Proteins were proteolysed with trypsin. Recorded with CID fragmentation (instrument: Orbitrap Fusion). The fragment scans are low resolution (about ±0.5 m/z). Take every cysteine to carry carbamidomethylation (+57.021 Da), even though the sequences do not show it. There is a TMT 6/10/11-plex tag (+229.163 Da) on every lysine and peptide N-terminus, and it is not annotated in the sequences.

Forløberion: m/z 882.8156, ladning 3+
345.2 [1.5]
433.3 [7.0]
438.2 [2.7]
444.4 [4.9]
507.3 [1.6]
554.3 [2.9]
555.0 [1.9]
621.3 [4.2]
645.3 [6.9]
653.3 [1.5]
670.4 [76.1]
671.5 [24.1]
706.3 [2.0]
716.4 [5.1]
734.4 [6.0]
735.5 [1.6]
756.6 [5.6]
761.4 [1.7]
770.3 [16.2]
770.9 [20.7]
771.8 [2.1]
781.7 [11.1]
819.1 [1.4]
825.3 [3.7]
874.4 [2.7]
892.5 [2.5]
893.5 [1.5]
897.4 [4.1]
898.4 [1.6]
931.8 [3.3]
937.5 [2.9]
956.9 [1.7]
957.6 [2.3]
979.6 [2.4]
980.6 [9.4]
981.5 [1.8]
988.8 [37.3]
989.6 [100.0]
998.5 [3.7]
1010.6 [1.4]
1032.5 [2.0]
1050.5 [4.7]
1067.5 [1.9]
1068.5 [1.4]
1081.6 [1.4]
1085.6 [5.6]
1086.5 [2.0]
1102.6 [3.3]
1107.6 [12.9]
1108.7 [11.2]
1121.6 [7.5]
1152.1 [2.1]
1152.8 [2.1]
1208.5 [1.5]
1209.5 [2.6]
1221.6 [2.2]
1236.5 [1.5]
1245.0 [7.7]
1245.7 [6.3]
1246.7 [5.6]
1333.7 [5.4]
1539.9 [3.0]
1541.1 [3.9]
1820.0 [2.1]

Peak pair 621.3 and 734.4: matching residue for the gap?
The gap amounts to 113.1; the matching residue is leucine or isoleucine (L/I) at residue mass 113.1.

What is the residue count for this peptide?
19 amino acid residues.

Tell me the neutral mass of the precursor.
The value is 2645.425 Da, the product of (m/z − 1.00728) and 3.

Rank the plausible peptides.
NYNIYTSPKPPQDPEVLGR, probability 0.99

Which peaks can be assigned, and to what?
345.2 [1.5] ?
433.3 [7.0] ?
438.2 [2.7] ?
444.4 [4.9] y4
507.3 [1.6] b2
554.3 [2.9] y10^2
555.0 [1.9] ?
621.3 [4.2] b3
645.3 [6.9] ?
653.3 [1.5] ?
670.4 [76.1] y6
671.5 [24.1] y6 M+1
706.3 [2.0] ?
716.4 [5.1] b4-H2O
734.4 [6.0] b4
735.5 [1.6] b4 M+1
756.6 [5.6] ?
761.4 [1.7] ?
770.3 [16.2] ?
770.9 [20.7] b9^2
771.8 [2.1] ?
781.7 [11.1] y12^2
819.1 [1.4] ?
825.3 [3.7] y13^2
874.4 [2.7] ?
892.5 [2.5] ?
893.5 [1.5] ?
897.4 [4.1] b5
898.4 [1.6] b5 M+1
931.8 [3.3] b12^2
937.5 [2.9] ?
956.9 [1.7] ?
957.6 [2.3] ?
979.6 [2.4] ?
980.6 [9.4] b6-H2O or b13-NH3^2
981.5 [1.8] ?
988.8 [37.3] b13^2
989.6 [100.0] ?
998.5 [3.7] b6
1010.6 [1.4] y9
1032.5 [2.0] ?
1050.5 [4.7] ?
1067.5 [1.9] ?
1068.5 [1.4] ?
1081.6 [1.4] ?
1085.6 [5.6] b7
1086.5 [2.0] b7 M+1
1102.6 [3.3] ?
1107.6 [12.9] y10
1108.7 [11.2] y10 M+1
1121.6 [7.5] ?
1152.1 [2.1] ?
1152.8 [2.1] ?
1208.5 [1.5] ?
1209.5 [2.6] ?
1221.6 [2.2] ?
1236.5 [1.5] ?
1245.0 [7.7] ?
1245.7 [6.3] ?
1246.7 [5.6] ?
1333.7 [5.4] ?
1539.9 [3.0] b9
1541.1 [3.9] ?
1820.0 [2.1] ?

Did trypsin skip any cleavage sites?
No site was missed.